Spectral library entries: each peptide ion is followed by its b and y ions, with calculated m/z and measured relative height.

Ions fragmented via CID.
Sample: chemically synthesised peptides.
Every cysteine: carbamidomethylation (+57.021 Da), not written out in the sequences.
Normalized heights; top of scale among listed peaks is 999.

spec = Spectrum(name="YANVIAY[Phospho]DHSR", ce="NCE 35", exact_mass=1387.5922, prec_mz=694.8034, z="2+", mz=[235.108, 262.151, 349.151, 379.137, 399.210, 414.655, 448.219, 471.197, 514.237, 520.732, 561.303, 564.232, 577.753, 607.748, 613.272, 632.340, 757.266, 828.304, 875.370, 941.388, 990.397, 1040.456, 1127.456, 1154.499, 1214.488, 1225.536], rel_int=[60, 60, 210, 20, 70, 20, 250, 70, 90, 80, 170, 170, 280, 60, 130, 250, 360, 979, 40, 999, 30, 130, 90, 30, 40, 20], assignment=["b2", "y2", "b3", "y5²⁺", "y3", "y6²⁺", "b4", "y7²⁺", "y4", "y8²⁺", "b5", "b9²⁺", "y9²⁺", "b10²⁺", "y10²⁺", "b6", "y5", "y6", "b7", "y7", "b8", "y8", "b9", "y9", "b10", "y10"])

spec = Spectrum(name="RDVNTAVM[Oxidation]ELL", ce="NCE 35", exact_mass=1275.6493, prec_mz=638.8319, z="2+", mz=[245.186, 371.204, 374.229, 378.704, 452.221, 485.247, 516.743, 521.264, 573.285, 586.294, 620.332, 657.331, 691.370, 756.400, 792.417, 903.435, 1032.478, 1145.562], rel_int=[20, 10, 10, 20, 30, 30, 450, 90, 999, 40, 100, 70, 10, 200, 10, 60, 150, 10], assignment=["y2", "b3", "y3", "b7²⁺", "b8²⁺", "b4", "b9²⁺", "y4", "b10²⁺", "b5", "y5", "b6", "y6", "b7", "y7", "b8", "b9", "b10"])

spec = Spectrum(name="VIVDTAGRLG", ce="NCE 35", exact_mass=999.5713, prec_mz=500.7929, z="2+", mz=[189.123, 213.160, 312.228, 345.224, 394.717, 402.246, 406.735, 427.255, 451.259, 463.277, 473.283, 528.303, 574.331, 599.340, 656.361, 689.358, 788.426, 812.462, 901.510], rel_int=[70, 330, 110, 50, 70, 380, 320, 130, 20, 500, 220, 110, 160, 220, 30, 390, 999, 350, 10], assignment=["y2", "b2", "b3", "y3", "y8²⁺", "y4", "b8²⁺", "b4", "y9²⁺", "b9²⁺", "y5", "b5", "y6", "b6", "b7", "y7", "y8", "b8", "y9"])

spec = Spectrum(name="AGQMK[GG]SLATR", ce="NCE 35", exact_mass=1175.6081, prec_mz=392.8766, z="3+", mz=[129.066, 175.119, 230.648, 257.124, 274.164, 276.167, 315.655, 347.204, 359.171, 415.713, 451.232, 460.288, 501.755, 524.782, 547.320, 553.293, 630.303, 717.335], rel_int=[30, 20, 40, 130, 50, 130, 120, 999, 70, 390, 130, 230, 20, 30, 180, 50, 50, 30], assignment=["b2", "y1", "y4²⁺", "b3", "y5²⁺", "y2", "b5²⁺", "y3", "b6²⁺", "b7²⁺", "b8²⁺", "y4", "b9²⁺", "y8²⁺", "y5", "y9²⁺", "b5", "b6"])

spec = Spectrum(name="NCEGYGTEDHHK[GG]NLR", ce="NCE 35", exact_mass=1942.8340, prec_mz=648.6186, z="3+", mz=[275.081, 391.225, 402.246, 404.123, 459.754, 461.145, 517.268, 582.207, 624.208, 632.313, 644.384, 660.824, 742.355, 770.866, 771.805, 781.443, 782.277, 828.826, 835.388, 885.368, 911.320, 915.403, 918.502, 1026.347], rel_int=[230, 40, 20, 100, 200, 40, 60, 50, 170, 220, 10, 470, 240, 400, 999, 30, 20, 10, 539, 10, 30, 30, 20, 20], assignment=["b2", "y5²⁺", "y3", "b3", "y6²⁺", "b4", "y7²⁺", "b10²⁺", "b5", "y9²⁺", "y4", "y10²⁺", "y11²⁺", "y12²⁺", "b12²⁺", "y5", "b7", "b13²⁺", "y13²⁺", "b14²⁺", "b8", "y14²⁺", "y6", "b9"])

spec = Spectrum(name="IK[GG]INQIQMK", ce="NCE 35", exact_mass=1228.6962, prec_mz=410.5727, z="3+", mz=[147.113, 203.610, 235.160, 260.152, 278.153, 292.182, 324.181, 356.229, 381.202, 406.212, 437.744, 469.313, 476.782, 519.296, 542.303, 558.813, 583.356, 647.354, 711.415], rel_int=[140, 30, 50, 170, 180, 120, 140, 749, 280, 20, 80, 110, 70, 879, 150, 999, 130, 90, 350], assignment=["y1", "y3²⁺", "b3²⁺", "y4²⁺", "y2", "b4²⁺", "y5²⁺", "b2", "y6²⁺", "y3", "y7²⁺", "b3", "b7²⁺", "y4", "b8²⁺", "y8²⁺", "b4", "y5", "b5"])

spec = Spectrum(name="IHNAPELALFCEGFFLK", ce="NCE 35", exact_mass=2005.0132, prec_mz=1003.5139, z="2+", mz=[365.193, 407.265, 436.230, 554.334, 611.355, 662.326, 740.398, 775.410, 785.902, 800.385, 846.447, 873.919, 878.442, 900.428, 930.461, 946.972, 959.531, 1047.497, 1106.599, 1160.581, 1231.618, 1266.630, 1344.702, 1395.673, 1452.694, 1473.745, 1570.797, 1599.762, 1641.834, 1746.831, 1755.877, 1859.915], rel_int=[130, 50, 250, 20, 70, 50, 50, 130, 110, 20, 170, 40, 30, 190, 60, 410, 210, 280, 140, 250, 250, 40, 100, 60, 20, 30, 999, 50, 220, 30, 400, 10], assignment=["b3", "y3", "b4", "y4", "y5", "b6", "y6", "b7", "y13²⁺", "b14²⁺", "b8", "b15²⁺", "y15²⁺", "y7", "b16²⁺", "y16²⁺", "b9", "y8", "b10", "y9", "y10", "b11", "y11", "b12", "b13", "y12", "y13", "b14", "y14", "b15", "y15", "b16"])

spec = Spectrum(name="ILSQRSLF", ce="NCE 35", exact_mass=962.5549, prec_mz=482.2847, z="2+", mz=[166.086, 227.175, 279.170, 314.207, 343.203, 369.201, 399.745, 425.743, 442.266, 522.303, 598.367, 650.362, 685.399, 737.394, 798.483, 850.478], rel_int=[120, 280, 20, 30, 20, 70, 200, 40, 20, 40, 40, 50, 80, 999, 280, 50], assignment=["y1", "b2", "y2", "b3", "b6²⁺", "y6²⁺", "b7²⁺", "y7²⁺", "b4", "y4", "b5", "y5", "b6", "y6", "b7", "y7"])

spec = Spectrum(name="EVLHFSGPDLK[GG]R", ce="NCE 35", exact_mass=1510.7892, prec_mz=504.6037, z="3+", mz=[175.119, 209.132, 229.118, 240.134, 265.674, 313.668, 323.188, 342.202, 357.184, 371.714, 385.695, 400.225, 417.257, 434.222, 443.741, 491.735, 517.275, 530.341, 548.277, 585.804, 626.330, 642.346, 645.368, 669.346, 691.881, 713.362, 742.421, 770.383, 799.442, 867.436, 886.474, 982.463, 1095.547], rel_int=[280, 10, 70, 20, 190, 140, 40, 50, 340, 999, 70, 529, 529, 40, 220, 60, 310, 340, 40, 480, 180, 749, 290, 709, 230, 60, 110, 90, 70, 10, 40, 30, 20], assignment=["y1", "y2²⁺", "b2", "b4²⁺", "y3²⁺", "b5²⁺", "y4²⁺", "b3", "b6²⁺", "y5²⁺", "b7²⁺", "y6²⁺", "y2", "b8²⁺", "y7²⁺", "b9²⁺", "y8²⁺", "y3", "b10²⁺", "y9²⁺", "b5", "y10²⁺", "y4", "b11²⁺", "y11²⁺", "b6", "y5", "b7", "y6", "b8", "y7", "b9", "b10"])

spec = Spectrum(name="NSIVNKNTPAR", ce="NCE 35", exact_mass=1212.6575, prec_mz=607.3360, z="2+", mz=[175.119, 202.082, 279.653, 315.166, 343.209, 400.722, 414.235, 444.257, 450.257, 506.799, 528.278, 550.315, 558.299, 656.373, 686.394, 770.416, 800.437, 871.463, 899.506, 1012.590, 1039.553], rel_int=[25, 76, 51, 455, 253, 101, 76, 228, 215, 493, 25, 303, 619, 25, 329, 76, 999, 89, 961, 89, 38], assignment=["y1", "b2", "y5²⁺", "b3", "y3", "y7²⁺", "b4", "y4", "y8²⁺", "y9²⁺", "b5", "y10²⁺", "y5", "b6", "y6", "b7", "y7", "b8", "y8", "y9", "b10"])

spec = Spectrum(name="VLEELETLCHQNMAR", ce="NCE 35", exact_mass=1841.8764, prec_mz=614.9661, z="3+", mz=[213.160, 342.202, 458.697, 471.245, 515.240, 565.763, 584.329, 630.285, 686.827, 713.372, 751.348, 815.869, 872.411], rel_int=[50, 10, 40, 20, 30, 80, 30, 100, 100, 10, 180, 999, 100], assignment=["b2", "b3", "y7²⁺", "b4", "y8²⁺", "y9²⁺", "b5", "y10²⁺", "y11²⁺", "b6", "y12²⁺", "y13²⁺", "y14²⁺"])

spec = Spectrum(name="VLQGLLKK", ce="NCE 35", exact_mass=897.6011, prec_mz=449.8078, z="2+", mz=[147.113, 213.160, 275.208, 341.218, 343.732, 376.755, 388.292, 398.240, 400.274, 501.376, 511.324, 558.397, 624.408, 686.456, 752.503, 799.540], rel_int=[149, 321, 80, 138, 184, 46, 126, 92, 402, 92, 115, 609, 161, 999, 207, 69], assignment=["y1", "b2", "y2", "b3", "y6²⁺", "b7²⁺", "y3", "b4", "y7²⁺", "y4", "b5", "y5", "b6", "y6", "b7", "y7"])

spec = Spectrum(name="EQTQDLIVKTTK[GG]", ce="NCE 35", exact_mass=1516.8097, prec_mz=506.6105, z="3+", mz=[258.108, 261.156, 296.177, 345.711, 359.156, 362.203, 402.253, 458.795, 463.251, 516.308, 578.814, 580.338, 591.346, 602.242, 629.338, 630.862, 690.414, 694.891, 715.326, 803.499, 828.410, 927.478], rel_int=[30, 150, 150, 280, 20, 60, 260, 110, 390, 290, 20, 310, 130, 80, 90, 999, 280, 20, 100, 70, 30, 10], assignment=["b2", "y1", "y4²⁺", "y5²⁺", "b3", "y2", "y6²⁺", "y7²⁺", "y3", "y8²⁺", "b10²⁺", "y9²⁺", "y4", "b5", "b11²⁺", "y10²⁺", "y5", "y11²⁺", "b6", "y6", "b7", "b8"])